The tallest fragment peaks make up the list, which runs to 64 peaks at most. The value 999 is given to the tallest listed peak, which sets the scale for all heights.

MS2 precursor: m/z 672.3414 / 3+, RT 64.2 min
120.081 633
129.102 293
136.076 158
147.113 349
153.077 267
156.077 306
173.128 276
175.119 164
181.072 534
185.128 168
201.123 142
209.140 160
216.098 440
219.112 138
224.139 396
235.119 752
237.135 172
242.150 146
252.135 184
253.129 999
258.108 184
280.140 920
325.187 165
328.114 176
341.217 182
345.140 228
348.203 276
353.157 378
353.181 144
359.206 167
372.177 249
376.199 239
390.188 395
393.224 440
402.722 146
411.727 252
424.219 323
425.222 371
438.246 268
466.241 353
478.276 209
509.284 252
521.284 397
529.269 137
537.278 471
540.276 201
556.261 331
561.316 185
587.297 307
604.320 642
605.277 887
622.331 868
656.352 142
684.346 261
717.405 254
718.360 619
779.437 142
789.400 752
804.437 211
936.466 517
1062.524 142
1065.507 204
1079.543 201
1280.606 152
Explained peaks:
156.077,y1+ +H
253.129,y2+ +P
390.188,y3+ +H
605.277,y5+ +SQ
718.360,y6+ +L
789.400,y7+ +A
936.466,y8+ +F
1065.507,y9+ +E
1280.606,y11+ +SQ
181.072,b1+ +(+43.01)-H
280.140,b2+ +V
393.224,b3+ +I
521.284,b4+ +Q
622.331,b5+ +T
411.727,b7++ +LS
1079.543,b9+ +QE
540.276,b9++
235.119,y2-H2O+
372.177,y3-H2O+
604.320,b5-H2O+
717.405,b6-H2O+
359.206,b6-H2O++
804.437,b7-H2O+
402.722,b7-H2O++
1062.524,b9-NH3+
153.077,a1+
173.128,int. LS-CO
185.128,int. AL
201.123,int. LS
216.098,int. SQ
219.112,int. FA
242.150,int. IQ
258.108,int. QE
341.217,int. VIQ
345.140,int. SQE
353.157,int. SQH
466.241,int. LSQH
120.081,Imm-F
Suggested sequence: (+43.01)-HVIQTLSQEFALSQHPH, almost certain
Mods: carbamylation on the N-terminus
Monoisotopic mass: 2014.0021 Da
Error: +0.1 ppm
Explained intensity: 70%

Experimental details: Sample species: Homo sapiens. Sample details: clinical group: histologically normal; time: adult; material: CD4+ T cells; extract: basic reversed-phase peptide fractionation; method: basic reversed-phase fractionation, LTQ Orbitrap Elite; fraction: 16. Spectra were acquired by HCD fragmentation.